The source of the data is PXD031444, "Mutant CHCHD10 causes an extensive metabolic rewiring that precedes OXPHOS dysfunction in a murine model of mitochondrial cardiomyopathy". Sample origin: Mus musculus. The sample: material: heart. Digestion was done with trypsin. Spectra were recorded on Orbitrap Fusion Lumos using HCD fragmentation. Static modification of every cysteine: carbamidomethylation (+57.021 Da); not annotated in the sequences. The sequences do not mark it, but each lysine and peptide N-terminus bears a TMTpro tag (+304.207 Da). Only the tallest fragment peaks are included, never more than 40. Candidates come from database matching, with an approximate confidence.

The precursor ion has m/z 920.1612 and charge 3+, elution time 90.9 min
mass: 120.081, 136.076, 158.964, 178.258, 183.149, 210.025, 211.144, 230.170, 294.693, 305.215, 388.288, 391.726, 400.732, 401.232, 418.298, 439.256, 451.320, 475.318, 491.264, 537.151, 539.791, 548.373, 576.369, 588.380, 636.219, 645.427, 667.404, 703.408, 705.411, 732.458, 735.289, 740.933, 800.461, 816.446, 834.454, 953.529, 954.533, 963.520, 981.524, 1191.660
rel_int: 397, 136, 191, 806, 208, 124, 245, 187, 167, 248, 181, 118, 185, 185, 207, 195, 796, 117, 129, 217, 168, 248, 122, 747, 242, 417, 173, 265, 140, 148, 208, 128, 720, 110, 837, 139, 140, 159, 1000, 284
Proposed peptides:
- LGTEEFPLIDQTFYPN[Deamidated]HK	99%
Chemical formula: C116[13C]14H194N24[15N]4O37
Precursor mass error: +3.9 ppm
Intensity explained: 70%
Bond coverage: 12 of 17
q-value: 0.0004
Neutral mass: 2757.462 Da
Stretches of unproven order: P7-L8, I9-F13
What each peak is:
- 120.08: imm. F
- 136.08: imm. Y
- 183.15: int PL-CO
- 211.14: int PL
- 294.69: y2 2+
- 305.22: tag ion
- 400.73: y4 2+
- 401.23: y4 2+ M+1
- 418.30: b1
- 439.26: int PLID
- 451.32: y1
- 475.32: b2
- 548.37: a3
- 576.37: b3
- 588.38: y2
- 703.41: y3
- 705.41: b4
- 800.46: y4
- 816.45: b5-H2O
- 834.45: b5
- 953.53: a6
- 954.53: a6 M+1
- 963.52: y5
- 981.52: b6
- 1191.66: b8